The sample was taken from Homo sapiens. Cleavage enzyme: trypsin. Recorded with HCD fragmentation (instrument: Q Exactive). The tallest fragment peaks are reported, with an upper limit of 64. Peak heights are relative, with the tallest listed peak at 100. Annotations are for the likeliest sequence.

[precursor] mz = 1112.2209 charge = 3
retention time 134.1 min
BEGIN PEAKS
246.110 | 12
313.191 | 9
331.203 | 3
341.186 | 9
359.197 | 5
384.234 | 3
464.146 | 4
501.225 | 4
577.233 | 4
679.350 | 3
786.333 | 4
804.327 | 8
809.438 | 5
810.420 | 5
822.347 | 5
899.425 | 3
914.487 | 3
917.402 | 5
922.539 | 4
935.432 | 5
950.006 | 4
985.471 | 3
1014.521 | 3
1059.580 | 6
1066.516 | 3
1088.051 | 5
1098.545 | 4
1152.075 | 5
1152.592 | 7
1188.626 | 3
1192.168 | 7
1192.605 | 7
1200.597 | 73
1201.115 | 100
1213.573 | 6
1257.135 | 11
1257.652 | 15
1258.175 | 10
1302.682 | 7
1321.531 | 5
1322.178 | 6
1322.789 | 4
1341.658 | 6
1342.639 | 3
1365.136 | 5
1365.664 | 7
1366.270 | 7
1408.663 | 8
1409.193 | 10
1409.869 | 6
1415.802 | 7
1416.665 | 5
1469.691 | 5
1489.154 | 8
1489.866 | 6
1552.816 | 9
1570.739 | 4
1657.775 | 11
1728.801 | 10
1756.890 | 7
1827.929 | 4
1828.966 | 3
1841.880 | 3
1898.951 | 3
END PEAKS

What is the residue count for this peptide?
30 residues.

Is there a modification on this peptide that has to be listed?
Modified: yes (carbamidomethylation on C5).

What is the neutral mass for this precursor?
3333.641 Da, calculated as (m/z − 1.00728) × 3.

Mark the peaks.
1200.60 y21(2+), 246.11 b3, 1257.14 y22(2+), 341.19 b4-H2O, 1552.82 y12, 804.33 b8-H2O, 1302.68 y10, 1756.89 y14, 1059.58 y8, 809.44 y6, 1088.05 y18(2+), 1152.08 y20(2+), 822.35 b8, 359.20 b4, 917.40 b9-H2O, 935.43 b9, 501.23 b5-H2O, 1827.93 y15, 950.01 y16(2+), 464.15 int(C(cam)SSE), 922.54 y7, 1188.63 y9, 914.49 y15(2+), 1898.95 y16, 1014.52 y17(2+)

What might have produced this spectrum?
SGTIC(cam)SSELPGAFEAAGFHLNEHLYNMIIR
Assignment confidence: secure
Apparently also in the isolation window: LQAALASTQQFQQMFDELR (2+), giving 313.19 b3, 679.35 y5, 1213.57 y9, 1469.69 y11, 1570.74 y12, 1657.78 y13, 1728.80 y14